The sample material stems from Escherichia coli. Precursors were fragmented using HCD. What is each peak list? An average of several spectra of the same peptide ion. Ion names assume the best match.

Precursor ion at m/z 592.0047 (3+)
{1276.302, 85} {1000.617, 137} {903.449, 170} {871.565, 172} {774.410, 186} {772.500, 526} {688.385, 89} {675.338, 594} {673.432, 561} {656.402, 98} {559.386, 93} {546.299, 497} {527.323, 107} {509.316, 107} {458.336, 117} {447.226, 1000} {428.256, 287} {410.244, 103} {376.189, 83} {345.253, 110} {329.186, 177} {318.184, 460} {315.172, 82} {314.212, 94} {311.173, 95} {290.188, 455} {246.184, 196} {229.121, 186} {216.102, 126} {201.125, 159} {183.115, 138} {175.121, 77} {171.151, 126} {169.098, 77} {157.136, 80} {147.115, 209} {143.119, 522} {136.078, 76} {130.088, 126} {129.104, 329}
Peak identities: y(1) +K (147.115); y(2) +V (246.184); y(3) +V (345.253); y(4) +L (458.336); y(5) +T (559.386); y(6) +N (673.432); y(7) +V (772.500); y(8) +V (871.565); y(9) +E (1000.617); b(2) +[Carbamidomethyl]-LF (318.184); b(3) +E (447.226); b(4) +V (546.299); b(5) +E (675.338); b(6) +V (774.410); b(7) +E (903.449); y(1)-H2O (129.104); y(1)-NH3 (130.088); y(6)-NH3 (656.402); a(1) (143.119); a(2) (290.188); int. EV-CO (201.125); int. NT (216.102); int. EV (229.121); int. NTL-H2O (311.173); int. TLV (314.212); int. VNT (315.172); int. NTL (329.186); int. FEV (376.189); int. VNTL (428.256)
Likeliest peptide: [Carbamidomethyl]-LFEVEVEVVNTLVVK, probability 99%
Mods: carbamidomethylation on the N-terminus | Formula: C82H136N18O25 | Calculated mass: 1772.9924 Da | Matched intensity: 88% | Cleavages seen: 13 of 14 | Protein: Large ribosomal subunit protein uL23 (rplW, P0ADZ0) | Species: Escherichia coli | Residues whose order the peaks leave open: L1-F2